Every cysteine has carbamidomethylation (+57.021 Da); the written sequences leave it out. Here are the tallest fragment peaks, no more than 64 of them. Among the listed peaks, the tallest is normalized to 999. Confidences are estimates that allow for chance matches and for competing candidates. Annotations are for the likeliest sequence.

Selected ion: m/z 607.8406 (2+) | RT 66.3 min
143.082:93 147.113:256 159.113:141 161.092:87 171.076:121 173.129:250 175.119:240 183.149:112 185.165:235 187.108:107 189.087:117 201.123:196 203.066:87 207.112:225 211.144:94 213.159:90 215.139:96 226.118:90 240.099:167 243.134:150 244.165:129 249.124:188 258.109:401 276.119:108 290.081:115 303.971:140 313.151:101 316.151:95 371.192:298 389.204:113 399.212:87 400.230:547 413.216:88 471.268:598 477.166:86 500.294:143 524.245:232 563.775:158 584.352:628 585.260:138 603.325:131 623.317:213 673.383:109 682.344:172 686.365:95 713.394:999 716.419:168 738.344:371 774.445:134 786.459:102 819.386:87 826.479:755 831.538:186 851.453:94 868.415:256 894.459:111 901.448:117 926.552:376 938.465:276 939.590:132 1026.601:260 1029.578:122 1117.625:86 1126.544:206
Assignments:
  161.092 a2
  171.076 b2-18
  173.129 int SL-28
  175.119 y1
  189.087 b2
  201.123 int SL
  215.139 int LE-28
  226.118 int PQ
  243.134 int LE
  258.109 b3-18
  276.119 b3
  371.192 b4-18
  389.204 b4
  400.230 y3
  471.268 y4
  584.352 y5
  713.394 y6
  826.479 y7
  1026.601 y9
Rank 1: STSLLELAPQR (0.99)
Modified residues: none
Molecular formula: C52H91N15O18
Mass error: -0.0 ppm
Share of listed intensity explained: 47%
Backbone bonds with an ion: 8 of 10
Protein: Cingulin (CGN, F1MYN2)
Taxon: Bos taurus
Residues the ladder does not order: S1-T2, P9-Q10

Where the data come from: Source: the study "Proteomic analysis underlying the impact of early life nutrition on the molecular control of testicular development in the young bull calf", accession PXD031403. The sample material stems from Bos taurus. Holstein bull calves were fed a high or moderate plane of nutrition for the first 12 weeks of life. Testes parenchyma proteomes were compared to see how early life nutrition affects testicular development. Enzymatic digestion was performed using trypsin. The spectra come from Q Exactive, and fragmentation was by HCD.